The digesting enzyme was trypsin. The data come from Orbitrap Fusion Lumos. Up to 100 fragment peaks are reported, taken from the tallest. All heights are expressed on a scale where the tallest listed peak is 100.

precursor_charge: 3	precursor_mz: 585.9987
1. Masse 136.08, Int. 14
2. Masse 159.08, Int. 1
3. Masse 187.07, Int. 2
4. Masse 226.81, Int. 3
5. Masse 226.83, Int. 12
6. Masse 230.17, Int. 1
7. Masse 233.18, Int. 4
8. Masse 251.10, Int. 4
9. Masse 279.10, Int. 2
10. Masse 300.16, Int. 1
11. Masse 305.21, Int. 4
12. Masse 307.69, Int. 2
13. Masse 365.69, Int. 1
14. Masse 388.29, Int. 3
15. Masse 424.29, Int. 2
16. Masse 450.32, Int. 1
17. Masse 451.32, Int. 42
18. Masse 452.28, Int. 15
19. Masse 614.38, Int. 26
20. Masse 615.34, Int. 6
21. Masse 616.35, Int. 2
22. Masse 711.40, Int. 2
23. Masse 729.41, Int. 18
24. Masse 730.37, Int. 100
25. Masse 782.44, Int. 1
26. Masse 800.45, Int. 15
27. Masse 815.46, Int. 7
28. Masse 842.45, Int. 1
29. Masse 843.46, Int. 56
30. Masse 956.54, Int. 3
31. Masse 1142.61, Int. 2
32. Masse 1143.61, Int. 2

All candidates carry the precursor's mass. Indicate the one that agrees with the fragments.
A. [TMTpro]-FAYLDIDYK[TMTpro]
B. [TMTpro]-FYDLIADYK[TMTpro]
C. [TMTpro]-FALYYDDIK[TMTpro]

Answer: B
b and y ions that find a matching peak: 6 for A, 10 for B and 2 for C.

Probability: 99%
Peak assignments: {"Y immonium": 136.08, "int(AD-CO)": 159.08, "int(AD)": 187.07, "int(YD-CO)": 251.10, "int(YD)": 279.10, "int(IAD)": 300.16, "intact tag": 305.21, "y2 2+": 307.69, "a1": 424.29, "y1": 451.32, "b1": 452.28, "y2": 614.38, "y3-H2O": 711.40, "y3": 729.41, "b3": 730.37, "y4-H2O": 782.44, "y4": 800.45, "a4": 815.46, "b4": 843.46, "b5": 956.54, "b7": 1142.61, "b7 isotope": 1143.61}